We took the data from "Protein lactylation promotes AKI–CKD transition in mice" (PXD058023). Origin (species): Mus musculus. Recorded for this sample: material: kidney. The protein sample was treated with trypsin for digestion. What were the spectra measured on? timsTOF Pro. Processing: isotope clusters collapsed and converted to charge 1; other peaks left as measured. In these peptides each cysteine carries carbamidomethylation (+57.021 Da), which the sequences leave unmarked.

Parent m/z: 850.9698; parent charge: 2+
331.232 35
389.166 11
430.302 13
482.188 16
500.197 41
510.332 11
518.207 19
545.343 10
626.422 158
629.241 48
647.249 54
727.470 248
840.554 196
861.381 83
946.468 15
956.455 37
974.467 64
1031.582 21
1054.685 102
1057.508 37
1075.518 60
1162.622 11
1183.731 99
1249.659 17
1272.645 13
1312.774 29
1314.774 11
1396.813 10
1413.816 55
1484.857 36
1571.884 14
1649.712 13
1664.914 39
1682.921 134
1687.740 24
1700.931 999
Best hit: ESATEEK(hib)LTPVVLAK (confidence 90%)
Modifications: hydroxyisobutyrylation on K7
Precursor error: +0.4 ppm
Explained intensity: 88%
Bond coverage: 11 of 14
Organism: Mus musculus
Precursor neutral mass: 1699.925 Da
Residues the ladder does not order: P10-V11, L13-K15
Fragment assignments: 331.232 is y3, 430.302 is y4, 626.422 is y6, 727.470 is y7, 840.554 is y8, 1054.685 is y9, 1183.731 is y10, 1312.774 is y11, 1413.816 is y12, 1484.857 is y13, 1571.884 is y14, 389.166 is b4, 518.207 is b5, 647.249 is b6, 861.381 is b7, 974.467 is b8, 1075.518 is b9, 500.197 is b5-18, 629.241 is b6-18, 956.455 is b8-18, 1057.508 is b9-18, 946.468 is a8, 1700.931 is prec